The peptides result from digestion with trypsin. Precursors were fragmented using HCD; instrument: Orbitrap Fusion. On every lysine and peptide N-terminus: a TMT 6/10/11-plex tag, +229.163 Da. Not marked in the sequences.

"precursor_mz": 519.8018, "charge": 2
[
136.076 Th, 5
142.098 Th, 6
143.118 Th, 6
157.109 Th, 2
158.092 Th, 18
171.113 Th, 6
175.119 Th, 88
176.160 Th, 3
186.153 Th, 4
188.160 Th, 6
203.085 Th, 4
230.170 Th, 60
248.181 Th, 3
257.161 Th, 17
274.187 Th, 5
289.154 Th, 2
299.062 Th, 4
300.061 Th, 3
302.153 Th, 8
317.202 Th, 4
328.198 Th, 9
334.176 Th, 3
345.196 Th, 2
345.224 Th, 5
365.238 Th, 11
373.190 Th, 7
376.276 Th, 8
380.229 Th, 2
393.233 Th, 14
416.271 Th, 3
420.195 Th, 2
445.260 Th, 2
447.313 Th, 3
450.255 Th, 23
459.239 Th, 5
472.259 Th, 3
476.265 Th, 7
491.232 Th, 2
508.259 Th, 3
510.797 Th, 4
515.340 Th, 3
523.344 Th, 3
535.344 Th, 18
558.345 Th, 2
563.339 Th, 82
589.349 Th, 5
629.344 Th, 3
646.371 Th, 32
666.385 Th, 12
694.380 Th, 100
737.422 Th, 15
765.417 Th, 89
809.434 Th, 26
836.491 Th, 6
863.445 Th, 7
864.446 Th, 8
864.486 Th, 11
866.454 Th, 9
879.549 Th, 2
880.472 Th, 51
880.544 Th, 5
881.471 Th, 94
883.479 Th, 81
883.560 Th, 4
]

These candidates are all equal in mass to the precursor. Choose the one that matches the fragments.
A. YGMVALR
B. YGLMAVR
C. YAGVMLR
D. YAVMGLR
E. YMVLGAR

Choice B, YGLMAVR.

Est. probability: 0.99
Assignments: [(136.076, "imm(Y)"), (143.118, "GL-CO internal"), (157.109, "y(1)-H2O"), (158.092, "y(1)-NH3"), (171.113, "GL internal"), (175.119, "y(1)"), (203.085, "MA internal"), (230.170, "intact tag"), (257.161, "y(2)-NH3"), (274.187, "y(2)"), (302.153, "GLM internal"), (328.198, "y(3)-NH3"), (345.224, "y(3)"), (365.238, "a(1)"), (373.190, "GLMA internal"), (393.233, "b(1)"), (450.255, "b(2)"), (459.239, "y(4)-NH3"), (476.265, "y(4)"), (510.797, "precursor-H2O(2+)"), (535.344, "a(3)"), (563.339, "b(3)"), (589.349, "y(5)"), (629.344, "y(6)-NH3"), (646.371, "y(6)"), (666.385, "a(4)"), (694.380, "b(4)"), (737.422, "a(5)"), (765.417, "b(5)"), (836.491, "a(6)"), (864.486, "b(6)")]